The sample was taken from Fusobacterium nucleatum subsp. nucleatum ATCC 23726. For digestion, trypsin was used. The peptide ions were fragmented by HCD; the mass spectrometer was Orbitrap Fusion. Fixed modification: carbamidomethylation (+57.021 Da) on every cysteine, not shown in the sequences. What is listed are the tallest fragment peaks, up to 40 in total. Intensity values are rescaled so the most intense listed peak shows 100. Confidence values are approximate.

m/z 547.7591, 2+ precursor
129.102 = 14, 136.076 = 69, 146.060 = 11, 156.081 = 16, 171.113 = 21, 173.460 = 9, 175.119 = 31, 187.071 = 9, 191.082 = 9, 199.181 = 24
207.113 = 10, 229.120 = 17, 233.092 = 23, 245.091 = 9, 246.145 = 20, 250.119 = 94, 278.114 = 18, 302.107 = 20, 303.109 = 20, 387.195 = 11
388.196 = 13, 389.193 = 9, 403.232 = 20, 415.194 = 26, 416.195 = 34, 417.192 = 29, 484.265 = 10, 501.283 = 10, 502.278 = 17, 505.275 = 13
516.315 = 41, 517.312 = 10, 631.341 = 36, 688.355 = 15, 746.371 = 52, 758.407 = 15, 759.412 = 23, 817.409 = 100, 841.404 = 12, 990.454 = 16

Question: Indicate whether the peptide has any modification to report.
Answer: No.

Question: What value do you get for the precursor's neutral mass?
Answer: Taking the proton mass 1.00728 off the m/z and then multiplying by 2 gives 1093.504 Da.

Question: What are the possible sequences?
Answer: NYADDIVER
Posterior probability: 0.99
Not ruled out: -

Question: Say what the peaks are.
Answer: 175.119 y1 | 403.232 y3 | 516.315 y4 | 631.341 y5 | 746.371 y6 | 817.409 y7 | 278.114 b2 | 250.119 a2 | 187.071 internal AD | 229.120 internal DI | 136.076 Y immonium

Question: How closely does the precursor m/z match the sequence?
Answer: The calculated value is m/z 547.7593, and the resulting error is -0.3 ppm.

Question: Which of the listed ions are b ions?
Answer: b2.

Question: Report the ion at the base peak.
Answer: The m/z 817.409 peak is y7, meaning the last 7 residues (ADDIVER), charge 1+.